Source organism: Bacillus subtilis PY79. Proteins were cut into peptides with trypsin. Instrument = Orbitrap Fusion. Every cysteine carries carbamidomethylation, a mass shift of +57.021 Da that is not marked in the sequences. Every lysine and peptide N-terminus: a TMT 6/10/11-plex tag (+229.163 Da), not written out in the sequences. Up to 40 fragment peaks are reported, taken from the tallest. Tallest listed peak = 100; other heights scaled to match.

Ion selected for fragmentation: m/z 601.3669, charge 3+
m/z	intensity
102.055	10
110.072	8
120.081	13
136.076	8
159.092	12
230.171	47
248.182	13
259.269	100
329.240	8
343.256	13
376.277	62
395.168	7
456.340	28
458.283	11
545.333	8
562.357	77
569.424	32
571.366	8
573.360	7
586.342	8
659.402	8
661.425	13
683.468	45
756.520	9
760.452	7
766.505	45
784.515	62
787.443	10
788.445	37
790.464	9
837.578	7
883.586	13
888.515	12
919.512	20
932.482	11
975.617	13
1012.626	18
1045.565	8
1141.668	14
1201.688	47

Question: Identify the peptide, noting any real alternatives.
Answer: LLLNTVEEVWK - high, 99%

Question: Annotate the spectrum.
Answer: y2 at 562.357; y1 at 376.277; b5 at 784.515; intact tag at 230.171; b4 at 683.468; b5-H2O at 766.505; b3 at 569.424; b2 at 456.340; y5 at 919.512; b7 at 1012.626; b8 at 1141.668; b6 at 883.586; y3 at 661.425; b1 at 343.256; imm W at 159.092; imm E at 102.055; y4 at 790.464; a5 at 756.520; y2-NH3 at 545.333

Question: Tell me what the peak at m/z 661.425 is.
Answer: m/z 661.425 is labelled y3, which refers to the last 3 residues (VWK), charge 1+.